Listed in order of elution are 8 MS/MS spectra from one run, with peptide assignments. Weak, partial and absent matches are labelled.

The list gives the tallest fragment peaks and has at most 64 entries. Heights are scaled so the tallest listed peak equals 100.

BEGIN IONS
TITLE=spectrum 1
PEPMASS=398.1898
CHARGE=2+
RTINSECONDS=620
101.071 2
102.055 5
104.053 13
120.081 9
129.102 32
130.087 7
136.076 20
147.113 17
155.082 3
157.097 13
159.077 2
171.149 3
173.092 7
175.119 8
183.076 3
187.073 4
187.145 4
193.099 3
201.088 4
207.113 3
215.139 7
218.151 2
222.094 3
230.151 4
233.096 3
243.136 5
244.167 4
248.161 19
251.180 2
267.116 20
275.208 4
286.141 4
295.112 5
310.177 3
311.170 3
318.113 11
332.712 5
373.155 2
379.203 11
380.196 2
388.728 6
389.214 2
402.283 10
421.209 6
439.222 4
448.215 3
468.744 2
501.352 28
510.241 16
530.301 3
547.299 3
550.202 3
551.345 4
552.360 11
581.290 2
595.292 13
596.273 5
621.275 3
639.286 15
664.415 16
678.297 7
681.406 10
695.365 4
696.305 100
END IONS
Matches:
1. VGEMMTK - 0.99
Ion assignments:
696.305  y(6)
129.102  a(2)
248.161  y(2)
147.113  y(1)
510.241  y(4)
639.286  y(5)
104.053  immonium M
157.097  b(2)
379.203  y(3)
318.113  internal-GEM
130.087  y(1)-NH3
678.297  y(6)-H2O
102.055  immonium E
286.141  b(3)
187.073  internal-GE
230.151  y(2)-H2O
621.275  y(5)-H2O
233.096  internal-MT
159.077  internal-GE-CO

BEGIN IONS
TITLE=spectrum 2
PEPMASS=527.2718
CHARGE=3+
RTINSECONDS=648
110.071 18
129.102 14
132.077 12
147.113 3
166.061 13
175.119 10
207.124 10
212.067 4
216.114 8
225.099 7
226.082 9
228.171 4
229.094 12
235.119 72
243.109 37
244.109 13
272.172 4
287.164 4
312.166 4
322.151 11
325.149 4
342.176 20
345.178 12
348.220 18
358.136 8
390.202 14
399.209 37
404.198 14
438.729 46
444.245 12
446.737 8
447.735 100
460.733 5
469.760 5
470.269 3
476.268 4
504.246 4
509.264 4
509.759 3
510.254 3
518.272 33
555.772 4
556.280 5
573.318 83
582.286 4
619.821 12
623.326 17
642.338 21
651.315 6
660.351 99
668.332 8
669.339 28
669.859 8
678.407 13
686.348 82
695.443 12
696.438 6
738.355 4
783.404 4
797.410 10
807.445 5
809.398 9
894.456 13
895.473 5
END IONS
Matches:
1. NQVKTDPHSPGMIR - 0.99
Ion assignments:
447.735  y(8)(2+)
660.351  y(6)
573.318  y(5)
686.348  b(6)
235.119  internal-PH
438.729  y(8)-H2O(2+)
243.109  b(2)
399.209  y(7)(2+)
642.338  y(6)-H2O
342.176  b(3)
110.071  immonium H
390.202  y(7)-H2O(2+)
894.456  y(8)
619.821  y(11)(2+)
444.245  internal-VKTD
345.178  internal-KTD
322.151  internal-PHS
175.119  y(1)
797.410  y(7)
207.124  internal-PH-CO
226.082  b(2)-NH3
668.332  b(6)-H2O
225.099  b(2)-H2O
460.733  b(8)(2+)
228.171  internal-VK
287.164  y(5)(2+)
555.772  y(10)(2+)
504.246  b(9)(2+)
476.268  y(4)
325.149  b(3)-NH3
783.404  b(7)
470.269  b(4)

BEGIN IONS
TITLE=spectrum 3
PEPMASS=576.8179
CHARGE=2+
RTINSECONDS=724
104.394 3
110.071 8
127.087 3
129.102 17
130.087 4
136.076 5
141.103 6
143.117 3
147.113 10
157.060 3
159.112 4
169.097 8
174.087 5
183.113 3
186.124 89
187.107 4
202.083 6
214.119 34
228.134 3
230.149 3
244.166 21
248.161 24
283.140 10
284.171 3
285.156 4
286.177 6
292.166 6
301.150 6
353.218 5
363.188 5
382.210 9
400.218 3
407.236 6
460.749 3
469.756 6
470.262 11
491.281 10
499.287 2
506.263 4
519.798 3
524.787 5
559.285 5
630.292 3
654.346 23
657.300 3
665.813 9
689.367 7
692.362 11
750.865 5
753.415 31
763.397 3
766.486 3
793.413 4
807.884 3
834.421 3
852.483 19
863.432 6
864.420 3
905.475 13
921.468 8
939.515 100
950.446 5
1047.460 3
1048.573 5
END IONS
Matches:
1. NVSVVYKDTK - 0.99
Ion assignments:
939.515  y(8)
186.124  a(2)
214.119  b(2)
753.415  y(6)
248.161  y(2)
654.346  y(5)
852.483  y(7)
129.102  y(1)-H2O
905.475  b(8)
470.262  y(8)(2+)
147.113  y(1)
283.140  b(3)-H2O
491.281  y(4)
382.210  b(4)-H2O
169.097  internal-VS-H2O
301.150  b(3)
286.177  internal-VSV
292.166  internal-YK
136.076  immonium Y
363.188  y(3)
506.263  internal-VYKD
187.107  internal-VS
130.087  y(1)-NH3
159.112  internal-VS-CO
519.798  y(9)(2+)
400.218  b(4)
230.149  y(2)-H2O
499.287  b(5)

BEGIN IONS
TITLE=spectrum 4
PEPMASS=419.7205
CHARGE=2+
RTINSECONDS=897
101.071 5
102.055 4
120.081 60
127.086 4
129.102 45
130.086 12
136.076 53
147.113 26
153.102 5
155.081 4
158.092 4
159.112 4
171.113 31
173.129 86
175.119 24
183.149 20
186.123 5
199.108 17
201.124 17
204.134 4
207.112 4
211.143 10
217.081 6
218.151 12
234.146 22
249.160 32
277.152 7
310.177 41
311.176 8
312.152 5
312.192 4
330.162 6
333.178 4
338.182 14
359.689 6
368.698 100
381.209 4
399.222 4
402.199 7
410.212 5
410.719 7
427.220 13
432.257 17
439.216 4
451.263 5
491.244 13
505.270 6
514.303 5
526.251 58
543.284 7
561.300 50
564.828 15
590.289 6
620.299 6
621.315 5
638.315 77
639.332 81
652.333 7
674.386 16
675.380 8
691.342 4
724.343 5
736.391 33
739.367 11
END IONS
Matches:
1. TVFGTDAK - 0.90
2. TPLSEYK as its M+1 isotope - 0.05
The evidence is split between these peptides.
Ion assignments (first sequence):
173.129  a(2)
638.315  y(6)
120.081  immonium F
129.102  y(1)-H2O
147.113  y(1)
201.124  b(2)
491.244  y(5)
218.151  y(2)
130.086  y(1)-NH3
410.719  parent-H2O(2+)
620.299  y(6)-H2O
333.178  y(3)

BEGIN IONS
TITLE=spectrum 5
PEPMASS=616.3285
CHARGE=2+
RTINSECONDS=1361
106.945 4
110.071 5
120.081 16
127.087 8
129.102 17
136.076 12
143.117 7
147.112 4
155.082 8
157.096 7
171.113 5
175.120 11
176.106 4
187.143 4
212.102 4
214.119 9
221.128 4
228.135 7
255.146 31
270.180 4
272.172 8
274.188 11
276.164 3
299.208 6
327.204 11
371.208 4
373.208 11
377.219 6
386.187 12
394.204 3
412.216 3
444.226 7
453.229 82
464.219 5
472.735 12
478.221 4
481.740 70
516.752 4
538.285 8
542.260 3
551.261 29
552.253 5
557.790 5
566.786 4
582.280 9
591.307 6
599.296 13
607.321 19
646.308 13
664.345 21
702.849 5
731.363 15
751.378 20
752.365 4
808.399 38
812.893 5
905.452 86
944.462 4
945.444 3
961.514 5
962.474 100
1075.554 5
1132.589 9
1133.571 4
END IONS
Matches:
1. VGIGPGSIC[+71.0371]TTR - 0.90
Ion assignments:
962.474  y(9)
905.452  y(8)
453.229  y(8)(2+)
481.740  y(9)(2+)
808.399  y(7)
551.261  y(4)
664.345  y(5)
751.378  y(6)
607.321  parent-H2O(2+)
129.102  a(2)
472.735  y(9)-H2O(2+)
327.204  b(4)
175.120  y(1)
1132.589  y(11)
127.087  internal-GP-CO
155.082  internal-GP
538.285  y(10)(2+)
228.135  internal-GIG
143.117  internal-GI-CO
157.096  b(2)
444.226  y(8)-H2O(2+)
377.219  y(3)
299.208  a(4)
171.113  internal-GI
1075.554  y(10)
557.790  y(11)-H2O(2+)
944.462  y(9)-H2O
212.102  internal-GPG
270.180  b(3)
566.786  y(11)(2+)
945.444  y(9)-NH3
276.164  y(2)

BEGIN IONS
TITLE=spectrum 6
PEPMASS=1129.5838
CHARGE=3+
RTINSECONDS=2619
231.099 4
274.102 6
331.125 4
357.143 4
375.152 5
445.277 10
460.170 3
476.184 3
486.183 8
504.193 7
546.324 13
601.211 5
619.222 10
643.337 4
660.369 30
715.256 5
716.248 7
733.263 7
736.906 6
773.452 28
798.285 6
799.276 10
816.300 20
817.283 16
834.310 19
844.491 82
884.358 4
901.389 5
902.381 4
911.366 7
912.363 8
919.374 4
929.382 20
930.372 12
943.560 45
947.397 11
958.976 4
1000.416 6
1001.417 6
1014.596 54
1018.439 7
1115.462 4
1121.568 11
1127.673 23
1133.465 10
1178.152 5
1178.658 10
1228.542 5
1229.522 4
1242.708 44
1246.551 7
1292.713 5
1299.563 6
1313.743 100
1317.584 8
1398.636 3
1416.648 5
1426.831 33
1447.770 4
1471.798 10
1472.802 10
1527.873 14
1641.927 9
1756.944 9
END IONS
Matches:
1. DGASYFYDIPSKTQTKIPGQDAFIILDNIR - 0.60
Ion assignments:
1471.798  y(13)
1472.802  y(13)+i
1178.658  y(21)(2+)+i
1178.152  y(21)(2+)
331.125  b(4)
476.184  b(5)-H2O
Looks chimeric with: SGETEDNTIADLAVALNTGQIK [z=2] - b(3) 274.102, b(4) 375.152, y(4) 445.277, b(5) 504.193, y(5) 546.324, b(6) 619.222, y(6) 660.369, b(7) 733.263, y(7) 773.452, b(8) 834.310, y(8) 844.491, y(9) 943.560, b(9) 947.397, y(10) 1014.596, b(10) 1018.439, y(11) 1127.673, b(11) 1133.465, y(12) 1242.708, b(12) 1246.551, y(13) 1313.743, b(13) 1317.584, b(14) 1416.648, y(14) 1426.831, y(15) 1527.873, y(16) 1641.927, y(17) 1756.944

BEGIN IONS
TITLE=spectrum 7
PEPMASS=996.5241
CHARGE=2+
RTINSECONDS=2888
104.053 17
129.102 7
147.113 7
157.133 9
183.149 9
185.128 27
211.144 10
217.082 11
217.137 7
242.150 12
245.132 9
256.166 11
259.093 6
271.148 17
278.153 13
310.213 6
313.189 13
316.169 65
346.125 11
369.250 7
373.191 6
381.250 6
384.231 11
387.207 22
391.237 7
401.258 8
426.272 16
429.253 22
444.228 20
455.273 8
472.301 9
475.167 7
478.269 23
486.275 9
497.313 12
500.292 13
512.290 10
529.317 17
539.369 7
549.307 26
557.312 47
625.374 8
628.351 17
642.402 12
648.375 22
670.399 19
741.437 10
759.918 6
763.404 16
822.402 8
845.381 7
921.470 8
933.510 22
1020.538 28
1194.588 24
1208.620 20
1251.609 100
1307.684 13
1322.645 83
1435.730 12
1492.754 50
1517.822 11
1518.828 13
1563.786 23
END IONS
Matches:
1. ALMLAGLAGC[+71.0371]SGLDVASLMK - 0.90
Ion assignments:
1251.609  y(12)
1322.645  y(13)
316.169  b(3)
1492.754  y(15)
557.312  b(6)
1020.538  y(10)
185.128  b(2)
549.307  y(5)
1194.588  y(11)
1563.786  y(16)
478.269  y(4)
933.510  y(9)
429.253  b(4)
648.375  y(6)
670.399  b(7)
104.053  immonium M
529.317  a(6)
763.404  y(7)
313.189  internal-AGLA
500.292  b(5)
278.153  y(2)
1435.730  y(14)
242.150  internal-LAG
642.402  a(7)
741.437  b(8)
157.133  a(2)
245.132  internal-LM
401.258  a(4)
217.137  internal-LM-CO
391.237  y(3)
147.113  y(1)
129.102  y(1)-H2O
373.191  internal-MLAG

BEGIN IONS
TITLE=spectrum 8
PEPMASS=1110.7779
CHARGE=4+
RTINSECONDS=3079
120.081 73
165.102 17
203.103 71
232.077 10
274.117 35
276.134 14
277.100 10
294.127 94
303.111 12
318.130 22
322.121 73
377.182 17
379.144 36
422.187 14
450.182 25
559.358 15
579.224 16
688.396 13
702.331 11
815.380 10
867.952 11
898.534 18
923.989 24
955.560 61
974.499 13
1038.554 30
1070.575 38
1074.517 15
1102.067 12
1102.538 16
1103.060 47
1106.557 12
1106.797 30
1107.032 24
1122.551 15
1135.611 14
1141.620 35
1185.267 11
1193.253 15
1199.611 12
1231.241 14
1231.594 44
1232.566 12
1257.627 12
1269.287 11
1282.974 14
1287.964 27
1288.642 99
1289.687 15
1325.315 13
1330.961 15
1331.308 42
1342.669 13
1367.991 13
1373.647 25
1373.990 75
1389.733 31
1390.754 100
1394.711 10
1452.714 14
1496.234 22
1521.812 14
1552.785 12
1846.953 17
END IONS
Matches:
1. FC[+71.0371]GAEGLDNVEMLSDFKDGNFGEKYNVTFADGPLEALLSR - 0.90
Ion assignments:
294.127  a(2)
1373.990  y(38)(3+)+i
322.121  b(2)
120.081  immonium F
955.560  y(9)
1070.575  y(10)
379.144  b(3)
1141.620  y(11)
1389.733  y(13)
1287.964  y(35)(3+)
450.182  b(4)
1373.647  y(38)(3+)
898.534  y(8)
377.182  internal-YNV
579.224  b(5)
559.358  y(5)
1330.961  y(36)(3+)
1231.241  y(33)(3+)
422.187  a(4)
688.396  y(6)
303.111  internal-C[+71.0371]GA
1199.611  y(22)(2+)
1394.711  y(25)(2+)

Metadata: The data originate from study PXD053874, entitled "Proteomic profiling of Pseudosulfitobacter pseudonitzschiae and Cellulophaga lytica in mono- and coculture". The study's record names Cellulophaga lytica and Pseudosulfitobacter pseudonitzschiae. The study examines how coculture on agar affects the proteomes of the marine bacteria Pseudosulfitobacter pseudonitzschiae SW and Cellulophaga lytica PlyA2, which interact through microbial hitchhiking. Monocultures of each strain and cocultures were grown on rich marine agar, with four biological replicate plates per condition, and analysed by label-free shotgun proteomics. Sample details: material: cells from agar colonies; medium: RMAR agar (1.2% agar). The peptides come from proteins digested with trypsin. The instrument in this experiment was Orbitrap Exploris 480; ions were fragmented by HCD.